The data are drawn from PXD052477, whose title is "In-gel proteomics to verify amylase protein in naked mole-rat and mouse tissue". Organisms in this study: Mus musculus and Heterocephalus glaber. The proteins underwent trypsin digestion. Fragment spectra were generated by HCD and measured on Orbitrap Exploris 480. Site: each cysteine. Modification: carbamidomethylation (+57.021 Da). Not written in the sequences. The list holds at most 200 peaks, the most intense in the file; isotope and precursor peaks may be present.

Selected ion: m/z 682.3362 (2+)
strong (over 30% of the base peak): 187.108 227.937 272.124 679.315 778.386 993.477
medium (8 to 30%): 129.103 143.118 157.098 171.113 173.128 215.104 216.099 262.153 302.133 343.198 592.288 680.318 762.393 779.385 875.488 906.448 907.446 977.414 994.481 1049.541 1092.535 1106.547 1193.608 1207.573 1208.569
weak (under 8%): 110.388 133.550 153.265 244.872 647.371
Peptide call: GVDVSQVSW[Oxidation]QSR (75%)
Observed mass: 1362.658 Da
Ions assigned: a2 at 129.103; b2 at 157.098; internal VS at 187.108; internal VD at 215.104; internal SQ at 216.099; y2 at 262.153; b3 at 272.124; internal DVS at 302.133; y4 at 592.288; y5 at 679.315; y5 13C at 680.318; y6 at 778.386; y6 13C at 779.385; y7 at 906.448; y7 13C at 907.446; y8 at 993.477; y8 13C at 994.481; y9 at 1092.535; y10 at 1207.573; y10 13C at 1208.569